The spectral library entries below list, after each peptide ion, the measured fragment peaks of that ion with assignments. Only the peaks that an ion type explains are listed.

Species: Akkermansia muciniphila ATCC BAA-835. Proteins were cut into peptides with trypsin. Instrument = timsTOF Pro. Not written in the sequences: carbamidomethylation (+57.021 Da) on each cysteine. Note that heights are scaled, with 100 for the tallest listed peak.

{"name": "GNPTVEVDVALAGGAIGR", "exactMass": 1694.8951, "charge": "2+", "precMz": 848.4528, "moz": [298.173, 352.160, 370.171, 427.215, 451.228, 452.212, 469.240, 473.283, 526.287, 530.302, 580.270, 581.251, 598.278, 601.338, 641.308, 669.357, 679.331, 697.349, 714.422, 785.459, 794.368, 812.374, 884.532, 911.444, 964.458, 982.478, 999.554, 1095.565, 1098.624, 1227.669, 1326.737, 1506.821, 1524.835, 1695.895], "intensity": [3, 8, 10, 5, 30, 5, 17, 10, 6, 34, 5, 7, 20, 33, 6, 4, 10, 18, 27, 38, 3, 7, 11, 11, 3, 11, 19, 4, 13, 14, 4, 6, 100, 67], "ion": ["int. PTV", "b4-H2O", "b4", "int. PTVE", "b5-H2O", "b5-NH3", "b5", "y5", "int. PTVEV", "y6", "b6-H2O", "b6-NH3", "b6", "y7", "int. PTVEVD", "a7", "b7-H2O", "b7", "y8", "y9", "b8-H2O", "b8", "y10", "b9", "b10-H2O", "b10", "y11", "b11", "y12", "y13", "y14", "y16-H2O", "y16", "prec"]}
Posterior probability: 99%